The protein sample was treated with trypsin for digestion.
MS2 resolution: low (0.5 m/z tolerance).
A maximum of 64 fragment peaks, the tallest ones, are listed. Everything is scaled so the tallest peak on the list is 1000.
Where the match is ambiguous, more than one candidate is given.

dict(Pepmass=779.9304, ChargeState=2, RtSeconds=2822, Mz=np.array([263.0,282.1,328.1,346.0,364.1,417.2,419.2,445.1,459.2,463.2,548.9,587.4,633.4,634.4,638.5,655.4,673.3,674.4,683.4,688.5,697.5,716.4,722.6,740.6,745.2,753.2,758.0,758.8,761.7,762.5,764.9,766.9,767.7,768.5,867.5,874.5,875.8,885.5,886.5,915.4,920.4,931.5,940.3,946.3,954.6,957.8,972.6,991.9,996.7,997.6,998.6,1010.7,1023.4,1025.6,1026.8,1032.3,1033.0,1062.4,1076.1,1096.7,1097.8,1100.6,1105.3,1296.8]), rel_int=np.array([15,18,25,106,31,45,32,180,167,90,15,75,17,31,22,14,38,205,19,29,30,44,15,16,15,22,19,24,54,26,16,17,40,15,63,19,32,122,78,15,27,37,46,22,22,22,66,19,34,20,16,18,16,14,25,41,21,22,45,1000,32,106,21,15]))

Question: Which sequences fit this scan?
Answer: {"DM[Oxidation]TVPILVSKPPVF": "99%"}

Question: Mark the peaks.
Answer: 346.0 (b3-H2O), 364.1 (b3), 445.1 (b4-H2O), 459.2 (y4), 463.2 (b4), 587.4 (y5), 673.3 (b6), 674.4 (y6), 867.5 (b8-H2O), 885.5 (b8), 954.6 (b9-H2O), 972.6 (b9), 1096.7 (y10), 1097.8 (y10 isotope), 1100.6 (b10)